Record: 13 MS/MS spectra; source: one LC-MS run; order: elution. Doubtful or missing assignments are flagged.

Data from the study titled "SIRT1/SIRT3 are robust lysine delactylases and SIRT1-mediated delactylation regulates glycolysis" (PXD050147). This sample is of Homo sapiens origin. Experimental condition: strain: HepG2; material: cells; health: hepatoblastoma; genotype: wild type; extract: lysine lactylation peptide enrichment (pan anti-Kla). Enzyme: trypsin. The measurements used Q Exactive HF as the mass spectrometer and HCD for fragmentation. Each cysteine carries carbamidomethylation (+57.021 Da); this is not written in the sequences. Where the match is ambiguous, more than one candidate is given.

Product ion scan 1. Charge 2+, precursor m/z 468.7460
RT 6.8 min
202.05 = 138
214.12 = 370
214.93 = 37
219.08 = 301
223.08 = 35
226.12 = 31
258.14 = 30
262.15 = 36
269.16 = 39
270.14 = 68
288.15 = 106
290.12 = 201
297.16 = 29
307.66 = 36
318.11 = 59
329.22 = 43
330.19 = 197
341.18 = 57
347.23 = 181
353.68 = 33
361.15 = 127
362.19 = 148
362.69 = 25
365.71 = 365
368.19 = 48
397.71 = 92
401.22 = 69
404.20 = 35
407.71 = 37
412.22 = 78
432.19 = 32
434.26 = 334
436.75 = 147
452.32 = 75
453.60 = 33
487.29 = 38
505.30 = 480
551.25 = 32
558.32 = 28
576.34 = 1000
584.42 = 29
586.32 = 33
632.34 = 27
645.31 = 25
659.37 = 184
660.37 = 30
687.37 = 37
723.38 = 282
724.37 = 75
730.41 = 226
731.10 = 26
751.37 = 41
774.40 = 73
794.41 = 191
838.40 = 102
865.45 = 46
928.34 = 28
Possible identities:
1. AAAM[Oxidation]AASK[Lactyl]K (confidence 0.85)
2. AAAM[Oxidation]AASKK[Lactyl] (confidence 0.05)
Same sequence; the site is what is uncertain.
Modifications: oxidation on M4 and lactylation on K8 | Chemical formula: C38H69N11O14S | Calculated mass: 935.4746 Da | Bonds covered: 7 of 8
Fragment annotation (top candidate):
- 347.23: y2
- 434.26: y3
- 505.30: y4
- 576.34: y5
- 723.38: y6
- 362.19: y6++
- 794.41: y7
- 397.71: y7++
- 865.45: y8
- 214.12: b3
- 361.15: b4
- 432.19: b5
- 329.22: y2-H2O
- 487.29: y4-H2O
- 558.32: y5-H2O
- 659.37: y6-CH4SO
- 330.19: y6-CH4SO++
- 353.68: y6-NH3++
- 730.41: y7-CH4SO
- 365.71: y7-CH4SO++
- 297.16: b4-CH4SO
- 368.19: b5-CH4SO
- 404.20: a5
- 436.75: precursor-CH4SO++
- 219.08: int(AM[Oxidation])
- 270.14: int(SK[Lactyl]-H2O)
- 288.15: int(SK[Lactyl])
- 290.12: int(AAM[Oxidation])

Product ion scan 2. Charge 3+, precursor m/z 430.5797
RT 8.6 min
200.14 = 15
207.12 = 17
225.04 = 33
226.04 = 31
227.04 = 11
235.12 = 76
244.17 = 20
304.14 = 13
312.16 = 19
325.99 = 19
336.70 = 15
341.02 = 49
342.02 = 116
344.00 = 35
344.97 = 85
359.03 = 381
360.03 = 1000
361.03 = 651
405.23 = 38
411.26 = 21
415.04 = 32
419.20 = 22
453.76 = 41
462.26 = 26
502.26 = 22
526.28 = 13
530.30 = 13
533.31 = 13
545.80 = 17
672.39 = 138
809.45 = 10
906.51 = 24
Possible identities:
1. AKPSPHPIK[Lactyl]DK (confidence 0.35)
2. AKPSPHPIKDK[Lactyl] (confidence 0.05)
3. none of these (confidence 0.60)
Same sequence; the site is what is uncertain.
Fragment annotation (top candidate):
- 462.26: y3
- 672.39: y5
- 336.70: y5++
- 809.45: y6
- 405.23: y6++
- 906.51: y7
- 453.76: y7++
- 545.80: y9++
- 200.14: b2

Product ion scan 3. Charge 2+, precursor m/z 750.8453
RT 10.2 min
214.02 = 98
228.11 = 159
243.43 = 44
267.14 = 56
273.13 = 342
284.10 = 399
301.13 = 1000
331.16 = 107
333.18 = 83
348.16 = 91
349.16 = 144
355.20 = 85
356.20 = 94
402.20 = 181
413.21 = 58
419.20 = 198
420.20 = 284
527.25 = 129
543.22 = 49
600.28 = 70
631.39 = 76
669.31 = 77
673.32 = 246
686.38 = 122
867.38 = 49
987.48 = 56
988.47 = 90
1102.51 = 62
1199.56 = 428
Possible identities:
1. YHPDK[Lactyl]NPNEGEK at M+1 (confidence 0.40)
2. none of these (confidence 0.60)
Fragment annotation:
- 333.18: y3
- 673.32: y6
- 987.48: y8
- 1102.51: y9
- 1199.56: y10
- 600.28: y10++
- 301.13: b2
- 273.13: a2
- 413.21: int(PDK[Lactyl])
- 527.25: int(PDK[Lactyl]N)

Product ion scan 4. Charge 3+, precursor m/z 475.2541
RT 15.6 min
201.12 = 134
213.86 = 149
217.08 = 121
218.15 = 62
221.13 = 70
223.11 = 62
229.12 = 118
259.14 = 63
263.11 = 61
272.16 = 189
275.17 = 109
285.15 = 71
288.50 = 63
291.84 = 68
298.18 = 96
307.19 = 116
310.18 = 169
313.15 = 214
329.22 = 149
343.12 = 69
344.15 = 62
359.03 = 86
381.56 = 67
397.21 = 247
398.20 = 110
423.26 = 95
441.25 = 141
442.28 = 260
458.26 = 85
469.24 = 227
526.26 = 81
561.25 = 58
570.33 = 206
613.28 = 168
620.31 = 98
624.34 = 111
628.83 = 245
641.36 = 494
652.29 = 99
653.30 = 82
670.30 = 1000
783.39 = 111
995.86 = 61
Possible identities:
1. K[Lactyl]KPSGALGSESYK (confidence 0.55)
2. KK[Lactyl]PSGALGSESYK (confidence 0.35)
Same sequence; the site is what is uncertain.
Fragment annotation (top candidate):
- 310.18: y2
- 397.21: y3
- 613.28: y5
- 670.30: y6
- 783.39: y7
- 329.22: b2
- 570.33: b5
- 641.36: b6
- 652.29: y6-H2O
- 624.34: b6-NH3
- 441.25: b9-NH3++
- 469.24: precursor-H2O+++
- 217.08: int(SE)
- 313.15: int(PSGA)

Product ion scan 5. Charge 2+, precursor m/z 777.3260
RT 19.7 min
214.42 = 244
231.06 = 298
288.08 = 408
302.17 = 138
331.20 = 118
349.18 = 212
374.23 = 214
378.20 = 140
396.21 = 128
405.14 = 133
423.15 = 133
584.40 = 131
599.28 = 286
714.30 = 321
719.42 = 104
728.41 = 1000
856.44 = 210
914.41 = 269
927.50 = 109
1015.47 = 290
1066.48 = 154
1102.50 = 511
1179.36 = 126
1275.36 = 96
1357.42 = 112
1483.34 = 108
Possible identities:
1. DDGYSTK[Lactyl]DSYSSR at M+1 (confidence 0.90)
Modifications: lactylation on K7 | Chemical formula: C63H93N17O29 | Calculated mass: 1551.6325 Da | Bonds covered: 8 of 12
Fragment annotation:
- 349.18: y3
- 599.28: y5
- 714.30: y6
- 914.41: y7
- 1015.47: y8
- 1102.50: y9
- 231.06: b2
- 288.08: b3
- 302.17: int(TK[Lactyl])

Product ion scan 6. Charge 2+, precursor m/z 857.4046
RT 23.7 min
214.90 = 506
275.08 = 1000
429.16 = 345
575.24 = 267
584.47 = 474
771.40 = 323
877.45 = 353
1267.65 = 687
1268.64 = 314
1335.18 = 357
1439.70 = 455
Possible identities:
1. NCTAGAVYTYHEK[Lactyl]K (confidence 0.25)
2. none of these (confidence 0.75)
Fragment annotation:
- 877.45: y6
- 1267.65: y10
- 1439.70: y12
- 275.08: b2
- 429.16: b4-H2O

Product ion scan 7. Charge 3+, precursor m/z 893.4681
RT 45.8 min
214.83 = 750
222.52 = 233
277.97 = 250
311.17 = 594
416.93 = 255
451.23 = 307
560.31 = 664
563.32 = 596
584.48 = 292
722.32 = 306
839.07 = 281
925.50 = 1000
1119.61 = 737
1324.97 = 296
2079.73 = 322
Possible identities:
1. NPVSAGGSSAPPPK[Lactyl]APAPPPKPETPEK at M+1 (confidence 0.40)
2. none of these (confidence 0.60)
Fragment annotation:
- 925.50: y8
- 1119.61: y10
- 560.31: y10++
- 311.17: b3
- 451.23: b5-H2O
- 563.32: int(PPPK[Lactyl]A)

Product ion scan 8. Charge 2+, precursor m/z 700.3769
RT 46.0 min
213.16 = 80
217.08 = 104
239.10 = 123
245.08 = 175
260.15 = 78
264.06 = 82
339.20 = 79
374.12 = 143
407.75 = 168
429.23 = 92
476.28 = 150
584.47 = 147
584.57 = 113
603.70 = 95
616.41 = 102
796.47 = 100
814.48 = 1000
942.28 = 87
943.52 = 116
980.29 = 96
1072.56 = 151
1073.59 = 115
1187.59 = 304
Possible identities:
1. LVDEEPQLTK[Lactyl]R (confidence 0.90)
Modifications: lactylation on K10 | Chemical formula: C60H102N16O22 | Calculated mass: 1398.7355 Da | Bonds covered: 5 of 10
Fragment annotation:
- 476.28: y3
- 814.48: y6
- 407.75: y6++
- 943.52: y7
- 1072.56: y8
- 1187.59: y9
- 213.16: b2
- 796.47: y6-H2O
- 217.08: int(DE-CO)
- 245.08: int(DE)
- 339.20: int(PQL)
- 374.12: int(DEE)

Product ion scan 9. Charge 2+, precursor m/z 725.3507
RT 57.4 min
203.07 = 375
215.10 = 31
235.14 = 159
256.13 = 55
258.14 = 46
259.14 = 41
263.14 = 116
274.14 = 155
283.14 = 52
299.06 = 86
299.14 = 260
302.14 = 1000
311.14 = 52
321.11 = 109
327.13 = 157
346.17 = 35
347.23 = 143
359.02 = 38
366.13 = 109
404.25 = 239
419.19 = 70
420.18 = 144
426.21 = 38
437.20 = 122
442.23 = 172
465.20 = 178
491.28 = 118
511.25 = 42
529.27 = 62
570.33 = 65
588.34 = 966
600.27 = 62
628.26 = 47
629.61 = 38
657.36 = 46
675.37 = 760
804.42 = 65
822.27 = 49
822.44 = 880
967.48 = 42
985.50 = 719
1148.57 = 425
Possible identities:
1. SDVYYFSPSGK[Lactyl]K (confidence 0.90)
Modifications: lactylation on K11 | Chemical formula: C67H96N14O22 | Calculated mass: 1448.6824 Da | Bonds covered: 9 of 11
Fragment annotation:
- 347.23: y2
- 404.25: y3
- 491.28: y4
- 588.34: y5
- 675.37: y6
- 822.44: y7
- 985.50: y8
- 1148.57: y9
- 203.07: b2
- 302.14: b3
- 465.20: b4
- 628.26: b5
- 570.33: y5-H2O
- 657.36: y6-H2O
- 804.42: y7-H2O
- 967.48: y8-H2O
- 274.14: a3
- 437.20: a4
- 600.27: a5
- 215.10: int(DV)
- 235.14: int(VY-CO)
- 258.14: int(GK[Lactyl])
- 263.14: int(VY)
- 283.14: int(YF-CO)
- 299.14: int(YY-CO)
- 311.14: int(YF)
- 327.13: int(YY)
- 419.19: int(FSPS)
- 426.21: int(VYY)
- 442.23: int(PSGK[Lactyl])

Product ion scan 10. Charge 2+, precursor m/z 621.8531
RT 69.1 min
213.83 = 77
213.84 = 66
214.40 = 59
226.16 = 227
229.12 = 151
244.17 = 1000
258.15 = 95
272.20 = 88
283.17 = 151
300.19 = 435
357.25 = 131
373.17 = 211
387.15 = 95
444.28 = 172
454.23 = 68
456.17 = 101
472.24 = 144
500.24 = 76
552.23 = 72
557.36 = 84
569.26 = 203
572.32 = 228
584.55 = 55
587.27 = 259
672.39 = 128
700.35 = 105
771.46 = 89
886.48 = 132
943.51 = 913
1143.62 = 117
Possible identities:
1. VK[Lactyl]GDVDISLPK (confidence 0.90)
Modifications: lactylation on K2 | Chemical formula: C55H95N13O19 | Calculated mass: 1241.6867 Da | Bonds covered: 9 of 10
Fragment annotation:
- 244.17: y2
- 357.25: y3
- 444.28: y4
- 557.36: y5
- 672.39: y6
- 771.46: y7
- 886.48: y8
- 943.51: y9
- 1143.62: y10
- 572.32: y10++
- 300.19: b2
- 472.24: b4
- 226.16: y2-H2O
- 283.17: b2-NH3
- 454.23: b4-H2O
- 272.20: a2
- 229.12: int(DI)
- 258.15: int(K[Lactyl]G)
- 373.17: int(K[Lactyl]GD)
- 387.15: int(GDVD)

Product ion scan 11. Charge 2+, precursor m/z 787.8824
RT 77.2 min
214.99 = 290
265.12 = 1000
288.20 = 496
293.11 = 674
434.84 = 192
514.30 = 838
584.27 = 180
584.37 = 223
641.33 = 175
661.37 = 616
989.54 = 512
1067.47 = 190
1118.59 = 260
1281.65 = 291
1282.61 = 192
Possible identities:
1. EYYEK[Lactyl]QFPEIR at M+1 (confidence 0.90)
Modifications: lactylation on K5 | Chemical formula: C73H104N16O23 | Calculated mass: 1572.7460 Da | Bonds covered: 6 of 10
Fragment annotation:
- 288.20: y2
- 514.30: y4
- 661.37: y5
- 989.54: y7
- 1118.59: y8
- 1281.65: y9
- 641.33: y9++
- 293.11: b2
- 265.12: a2

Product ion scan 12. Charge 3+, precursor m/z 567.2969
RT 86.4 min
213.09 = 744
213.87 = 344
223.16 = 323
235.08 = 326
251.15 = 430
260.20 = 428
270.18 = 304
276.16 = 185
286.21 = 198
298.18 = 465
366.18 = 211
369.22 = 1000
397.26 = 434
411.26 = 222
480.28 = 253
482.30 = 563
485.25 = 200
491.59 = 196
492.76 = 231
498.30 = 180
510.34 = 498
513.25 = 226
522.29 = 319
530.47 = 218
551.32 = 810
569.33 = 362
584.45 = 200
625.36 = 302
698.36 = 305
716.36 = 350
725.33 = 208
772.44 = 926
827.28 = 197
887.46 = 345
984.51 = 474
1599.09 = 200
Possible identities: unidentified

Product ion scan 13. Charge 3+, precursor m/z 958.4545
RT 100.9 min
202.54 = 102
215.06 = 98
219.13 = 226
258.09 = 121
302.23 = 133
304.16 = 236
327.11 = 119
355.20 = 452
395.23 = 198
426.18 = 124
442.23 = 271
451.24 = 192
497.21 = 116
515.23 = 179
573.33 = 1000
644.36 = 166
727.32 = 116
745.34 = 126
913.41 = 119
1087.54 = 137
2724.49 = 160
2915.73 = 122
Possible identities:
1. TEDSGLAAGPPEAAGENFAPCSVAPGK[Lactyl]SL at M+1 (confidence 0.40)
2. none of these (confidence 0.60)
Fragment annotation:
- 219.13: y2
- 573.33: y5
- 644.36: y6
- 1087.54: y10
- 745.34: b8
- 727.32: b8-H2O
- 355.20: int(PGK[Lactyl])
- 442.23: int(PGK[Lactyl]S)
- 515.23: int(PCSVA)